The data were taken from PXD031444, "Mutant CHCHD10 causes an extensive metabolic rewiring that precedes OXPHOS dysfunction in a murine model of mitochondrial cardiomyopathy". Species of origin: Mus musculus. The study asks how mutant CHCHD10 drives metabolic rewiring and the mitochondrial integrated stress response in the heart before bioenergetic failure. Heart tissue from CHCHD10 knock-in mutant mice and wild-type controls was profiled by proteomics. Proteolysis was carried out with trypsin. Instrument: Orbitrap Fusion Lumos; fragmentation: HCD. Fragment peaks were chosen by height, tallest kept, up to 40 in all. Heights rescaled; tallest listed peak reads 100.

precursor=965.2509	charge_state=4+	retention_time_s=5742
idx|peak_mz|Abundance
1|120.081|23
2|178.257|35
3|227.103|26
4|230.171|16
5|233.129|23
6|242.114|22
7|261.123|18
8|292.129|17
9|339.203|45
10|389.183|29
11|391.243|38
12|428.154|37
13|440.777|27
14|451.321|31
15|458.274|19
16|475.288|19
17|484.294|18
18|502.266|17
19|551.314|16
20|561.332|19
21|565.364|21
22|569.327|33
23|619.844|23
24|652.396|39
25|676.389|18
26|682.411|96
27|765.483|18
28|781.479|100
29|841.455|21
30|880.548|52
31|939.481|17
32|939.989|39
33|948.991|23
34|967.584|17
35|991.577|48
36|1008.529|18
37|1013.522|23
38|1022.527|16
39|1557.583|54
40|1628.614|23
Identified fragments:
* 451.321 = y1
* 565.364 = y2
* 652.396 = y3
* 765.483 = y4
* 991.577 = y6
* 458.274 = b5++
* 551.314 = b6++
* 619.844 = b7++
* 676.389 = b8++
* 939.481 = b13-H2O++
* 1013.522 = b14-NH3++
* 389.183 = int PYQ
* 120.081 = imm. F
* 939.989 = b13-H2O++ isotope
Possible identities:
1. [+304.2071]-FNVLHWHIVDDQSFPYQSTTFPELSNK[+304.2071] (prob. 0.90)
Calculated monoisotopic mass: 3856.9710 Da; Precursor error: +0.9 ppm; Share of listed intensity explained: 31%; Source protein: Beta-hexosaminidase subunit beta (Hexb, P20060); Measured neutral mass: 3856.974 Da